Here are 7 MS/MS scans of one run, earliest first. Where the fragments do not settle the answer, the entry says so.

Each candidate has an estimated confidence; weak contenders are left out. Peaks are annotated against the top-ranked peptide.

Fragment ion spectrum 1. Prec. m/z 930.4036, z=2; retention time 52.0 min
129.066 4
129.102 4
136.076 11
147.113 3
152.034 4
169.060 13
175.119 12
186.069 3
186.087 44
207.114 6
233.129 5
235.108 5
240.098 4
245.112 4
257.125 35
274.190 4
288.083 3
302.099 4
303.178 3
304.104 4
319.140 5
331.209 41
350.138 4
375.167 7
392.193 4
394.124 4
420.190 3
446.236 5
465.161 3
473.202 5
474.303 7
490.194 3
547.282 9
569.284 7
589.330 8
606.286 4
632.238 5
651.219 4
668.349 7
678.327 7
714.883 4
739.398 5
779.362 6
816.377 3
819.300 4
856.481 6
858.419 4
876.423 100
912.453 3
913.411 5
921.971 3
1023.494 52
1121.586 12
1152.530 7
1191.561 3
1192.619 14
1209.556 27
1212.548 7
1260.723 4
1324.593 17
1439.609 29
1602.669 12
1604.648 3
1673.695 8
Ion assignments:
| m/z | ion |
|---|---|
| 876.423 | y8+ |
| 1023.494 | y9+ |
| 186.087 | b2+ |
| 331.209 | y3+ |
| 257.125 | b3+ |
| 1439.609 | y13+ |
| 1209.556 | y11+ |
| 1324.593 | y12+ |
| 169.060 | b2-NH3+ |
| 175.119 | y1+ |
| 1602.669 | y14+ |
| 136.076 | Imm-Y |
| 547.282 | y5+ |
| 1673.695 | y15+ |
| 1152.530 | y10+ |
| 678.327 | y6+ |
| 779.362 | y7+ |
| 207.114 | int. AY-CO |
| 446.236 | y4+ |
| 632.238 | b6-H2O+ |
| 235.108 | int. AY |
| 858.419 | y8-H2O+ |
| 392.193 | a4+ |
| 350.138 | int. AYN[+0.9840] |
| 274.190 | y2+ |
| 302.099 | int. DGE |
| 240.098 | b3-NH3+ |
| 394.124 | int. YN[+0.9840]D |
| 1191.561 | y11-H2O+ |
| 288.083 | int. N[+0.9840]DG |
| 465.161 | int. AYN[+0.9840]D |
| 420.190 | b4+ |
Rank 1: GQAYN[+0.9840]DGEFPTMTDGVR isolated at M+1, 0.90

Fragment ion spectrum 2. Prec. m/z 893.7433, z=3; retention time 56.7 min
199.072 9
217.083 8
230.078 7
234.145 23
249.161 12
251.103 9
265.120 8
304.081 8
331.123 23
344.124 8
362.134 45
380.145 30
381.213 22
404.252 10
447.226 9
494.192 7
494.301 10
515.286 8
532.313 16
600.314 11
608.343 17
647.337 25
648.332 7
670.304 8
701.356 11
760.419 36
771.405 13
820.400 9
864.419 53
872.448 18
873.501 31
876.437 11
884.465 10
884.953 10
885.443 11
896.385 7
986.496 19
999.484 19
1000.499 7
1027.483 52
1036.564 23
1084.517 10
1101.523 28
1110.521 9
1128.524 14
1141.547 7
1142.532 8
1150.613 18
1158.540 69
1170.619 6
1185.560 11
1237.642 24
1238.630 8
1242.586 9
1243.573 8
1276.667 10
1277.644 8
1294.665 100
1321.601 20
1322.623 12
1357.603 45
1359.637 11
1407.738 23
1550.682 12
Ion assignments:
| m/z | ion |
|---|---|
| 1158.540 | y10+ |
| 864.419 | b8+ |
| 1027.483 | b9+ |
| 362.134 | int. DTY-H2O |
| 1357.603 | b13+ |
| 380.145 | int. DTY |
| 1101.523 | y9+ |
| 331.123 | int. N[+0.9840]NT |
| 234.145 | y2+ |
| 381.213 | y3+ |
| 1321.601 | y11+ |
| 999.484 | a9+ |
| 986.496 | y8+ |
| 872.448 | y7+ |
| 608.343 | y5+ |
| 1128.524 | b10+ |
| 771.405 | y6+ |
| 1550.682 | y14+ |
| 701.356 | b7+ |
| 1185.560 | b11+ |
| 600.314 | b6+ |
| 494.301 | y4+ |
| 1242.586 | b12+ |
| 1110.521 | b10-H2O+ |
| 199.072 | int. DT-H2O |
| 670.304 | b13-H2O++ |
| 217.083 | int. DT |
| 265.120 | int. TY |
| 494.192 | int. N[+0.9840]NTY |
| 230.078 | int. N[+0.9840]N |
Rank 1: LASRGDTYYTGGDYGN[+0.9840]NTYNLFSK isolated at M+1, 0.85

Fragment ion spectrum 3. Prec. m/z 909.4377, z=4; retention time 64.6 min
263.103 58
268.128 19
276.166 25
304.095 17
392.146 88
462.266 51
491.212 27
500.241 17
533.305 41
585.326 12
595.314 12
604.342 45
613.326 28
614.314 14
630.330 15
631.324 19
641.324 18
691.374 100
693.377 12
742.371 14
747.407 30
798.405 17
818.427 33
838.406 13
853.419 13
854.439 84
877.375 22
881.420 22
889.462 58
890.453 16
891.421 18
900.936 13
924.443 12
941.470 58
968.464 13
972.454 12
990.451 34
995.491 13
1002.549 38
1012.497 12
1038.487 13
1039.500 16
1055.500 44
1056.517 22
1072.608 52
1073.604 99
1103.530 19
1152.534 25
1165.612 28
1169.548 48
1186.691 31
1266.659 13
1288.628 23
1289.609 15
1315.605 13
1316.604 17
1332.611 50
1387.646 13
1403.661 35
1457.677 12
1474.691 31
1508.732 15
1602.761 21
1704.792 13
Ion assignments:
| m/z | ion |
|---|---|
| 691.374 | y7+ |
| 392.146 | b3+ |
| 854.439 | y8+ |
| 263.103 | b2+ |
| 941.470 | y9+ |
| 462.266 | y4+ |
| 1332.611 | y12+ |
| 1169.548 | y11+ |
| 604.342 | y6+ |
| 1055.500 | y10+ |
| 533.305 | y5+ |
| 1403.661 | y13+ |
| 990.451 | b10+ |
| 1474.691 | y14+ |
| 491.212 | b4+ |
| 1152.534 | y11-NH3+ |
| 276.166 | y2+ |
| 1288.628 | b13+ |
| 877.375 | b9+ |
| 1602.761 | y16+ |
| 1103.530 | b11+ |
| 641.324 | int. PSTINQ |
| 1316.604 | y12-NH3+ M+1 |
| 1039.500 | y10-NH3+ M+1 |
| 1038.487 | y10-NH3+ |
| 1315.605 | y12-NH3+ |
| 972.454 | b10-H2O+ |
| 1457.677 | y14-NH3+ |
| 924.443 | y9-NH3+ |
Rank 1: DFEVSGGGQLLGQPSTINQTGAAAYNNSYSAASVTR isolated at M+3, 0.75 / DFEVSGGGQLLGQPSTIN[+0.9840]QTGAAAYNNSYSAASVTR isolated at M+2, 0.10
The 1 Da shift has two readings: isotope or deamidation.

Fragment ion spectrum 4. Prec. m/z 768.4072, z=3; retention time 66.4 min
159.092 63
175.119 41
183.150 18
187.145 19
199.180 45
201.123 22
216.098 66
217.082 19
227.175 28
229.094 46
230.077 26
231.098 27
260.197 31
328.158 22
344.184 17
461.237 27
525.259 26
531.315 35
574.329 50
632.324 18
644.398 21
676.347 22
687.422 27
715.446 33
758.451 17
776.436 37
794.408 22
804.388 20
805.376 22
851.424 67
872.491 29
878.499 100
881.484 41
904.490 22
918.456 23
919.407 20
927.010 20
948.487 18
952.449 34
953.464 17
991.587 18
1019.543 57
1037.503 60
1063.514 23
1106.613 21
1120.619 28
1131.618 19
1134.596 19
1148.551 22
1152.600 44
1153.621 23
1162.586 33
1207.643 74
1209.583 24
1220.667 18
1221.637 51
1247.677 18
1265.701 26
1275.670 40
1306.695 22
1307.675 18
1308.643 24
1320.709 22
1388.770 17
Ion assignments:
| m/z | ion |
|---|---|
| 851.424 | y9+ |
| 159.092 | Imm-W |
| 1037.503 | y10+ |
| 574.329 | y6+ |
| 1152.600 | b11+ |
| 881.484 | b8+ |
| 461.237 | y5+ |
| 1265.701 | b12+ |
| 794.408 | y8+ |
| 201.123 | y2-NH3+ |
| 1134.596 | b11-H2O+ |
| 1247.677 | b12-H2O+ |
Rank 1: NAIRPTLDVN[+0.9840]GIWGGYIGEGAK isolated at M+1, 0.70 / NAIRPTLDVNGIWGGYIGEGAK isolated at M+2, 0.20
The 1 Da shift has two readings: isotope or deamidation.

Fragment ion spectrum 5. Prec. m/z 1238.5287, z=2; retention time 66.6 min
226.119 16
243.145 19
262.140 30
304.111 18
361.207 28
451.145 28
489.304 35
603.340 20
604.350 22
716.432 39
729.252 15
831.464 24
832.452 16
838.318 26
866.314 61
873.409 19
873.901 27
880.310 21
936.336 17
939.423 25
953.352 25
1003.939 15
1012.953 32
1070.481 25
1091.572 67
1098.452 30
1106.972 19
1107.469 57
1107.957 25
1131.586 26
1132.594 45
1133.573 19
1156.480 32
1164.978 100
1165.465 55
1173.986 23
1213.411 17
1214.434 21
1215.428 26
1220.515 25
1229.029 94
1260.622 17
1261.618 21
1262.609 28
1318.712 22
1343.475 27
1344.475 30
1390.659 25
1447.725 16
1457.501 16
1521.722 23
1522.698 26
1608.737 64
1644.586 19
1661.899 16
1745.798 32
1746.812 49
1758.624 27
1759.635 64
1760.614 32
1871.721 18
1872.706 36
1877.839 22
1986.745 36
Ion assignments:
| m/z | ion |
|---|---|
| 866.314 | b7+ |
| 1132.594 | y10+ M+1 |
| 716.432 | y6+ |
| 489.304 | y4+ |
| 262.140 | y2+ |
| 361.207 | y3+ |
| 451.145 | b4+ |
| 838.318 | a7+ |
| 1131.586 | y10+ |
| 953.352 | b8+ |
| 831.464 | y7+ |
| 1261.618 | y11+ M+1 |
| 603.340 | y5+ |
| 1260.622 | y11+ |
| 1213.411 | b10+ |
| 729.252 | b6+ |
Rank 1: YGDDFMHSMEEGGWDLNKVDK isolated at M+3, 0.99

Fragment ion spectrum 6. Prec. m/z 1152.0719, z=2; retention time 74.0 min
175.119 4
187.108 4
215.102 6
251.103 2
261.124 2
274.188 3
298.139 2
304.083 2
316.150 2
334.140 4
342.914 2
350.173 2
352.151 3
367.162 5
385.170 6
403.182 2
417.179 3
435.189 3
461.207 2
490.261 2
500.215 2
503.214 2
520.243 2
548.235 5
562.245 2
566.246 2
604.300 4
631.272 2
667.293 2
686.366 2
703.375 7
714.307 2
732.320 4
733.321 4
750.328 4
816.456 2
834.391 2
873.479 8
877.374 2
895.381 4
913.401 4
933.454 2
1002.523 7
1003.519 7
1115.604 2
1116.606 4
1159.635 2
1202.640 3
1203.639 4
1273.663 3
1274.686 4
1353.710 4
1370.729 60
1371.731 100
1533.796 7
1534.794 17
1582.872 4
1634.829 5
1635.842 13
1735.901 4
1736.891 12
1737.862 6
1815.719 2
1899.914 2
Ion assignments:
| m/z | ion |
|---|---|
| 1371.731 | y13+ M+1 |
| 1370.729 | y13+ |
| 1534.794 | y14+ M+1 |
| 1635.842 | y15+ M+1 |
| 1736.891 | y16+ M+1 |
| 873.479 | y8+ |
| 1533.796 | y14+ |
| 703.375 | y6+ |
| 1003.519 | y9+ M+1 |
| 1002.523 | y9+ |
| 385.170 | b4-H2O+ |
| 215.102 | b2+ |
| 548.235 | b5-H2O+ |
| 1634.829 | y15+ |
| 750.328 | b7-H2O+ |
| 1203.639 | y11+ M+1 |
| 334.140 | int. TSY-H2O |
| 604.300 | y5+ |
| 1735.901 | y16+ |
| 1116.606 | y10+ M+1 |
| 1353.710 | y13-NH3+ |
| 913.401 | b8-H2O+ |
| 187.108 | a2+ |
| 175.119 | y1+ |
| 1202.640 | y11+ |
| 1273.663 | y12+ |
| 352.151 | int. TSY |
| 274.188 | y2+ |
| 261.124 | int. YP |
| 316.150 | b3+ |
| 1115.604 | y10+ |
| 490.261 | y4+ |
| 566.246 | b5+ |
| 667.293 | b6+ |
| 298.139 | b3-H2O+ |
| 816.456 | y7+ |
| 251.103 | int. SY |
| 403.182 | b4+ |
Rank 1: DVTSYTTYPASIEGIVNSEVR isolated at M+2, 0.99

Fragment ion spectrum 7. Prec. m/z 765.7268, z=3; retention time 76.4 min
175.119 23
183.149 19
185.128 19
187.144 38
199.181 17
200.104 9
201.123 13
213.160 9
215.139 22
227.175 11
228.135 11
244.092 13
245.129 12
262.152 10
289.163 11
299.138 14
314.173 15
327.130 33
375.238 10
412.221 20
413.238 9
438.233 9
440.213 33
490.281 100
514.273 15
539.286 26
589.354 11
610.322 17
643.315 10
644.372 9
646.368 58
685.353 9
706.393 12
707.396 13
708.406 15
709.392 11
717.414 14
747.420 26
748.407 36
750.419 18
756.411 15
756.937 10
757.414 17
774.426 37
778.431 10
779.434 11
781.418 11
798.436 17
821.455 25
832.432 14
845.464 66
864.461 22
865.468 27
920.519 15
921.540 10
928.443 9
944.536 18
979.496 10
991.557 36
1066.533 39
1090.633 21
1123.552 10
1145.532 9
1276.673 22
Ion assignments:
| m/z | ion |
|---|---|
| 1066.533 | y9+ |
| 175.119 | y1+ |
| 1276.673 | y11+ |
| 717.414 | y6+ |
| 832.432 | y7+ |
| 979.496 | y8+ |
Rank 1: VFNQQNSAQPISFDMLLNAR isolated at M+2, 0.70

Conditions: The sample derives from Maribacter sp. MAR_2009_72. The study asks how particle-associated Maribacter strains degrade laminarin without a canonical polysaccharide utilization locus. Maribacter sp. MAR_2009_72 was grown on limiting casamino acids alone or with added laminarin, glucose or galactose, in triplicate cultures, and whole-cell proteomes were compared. Sample details: strain: MAR_2009_72 (DSM 29384); material: cells; medium: HaHa_100V with 0.3 g/L casamino acids; treatment: galactose; dose: 2 g/L; time: harvest at OD600 0.25. enzyme=trypsin. For these measurements the instrument was Q Exactive HF and fragmentation was done by HCD.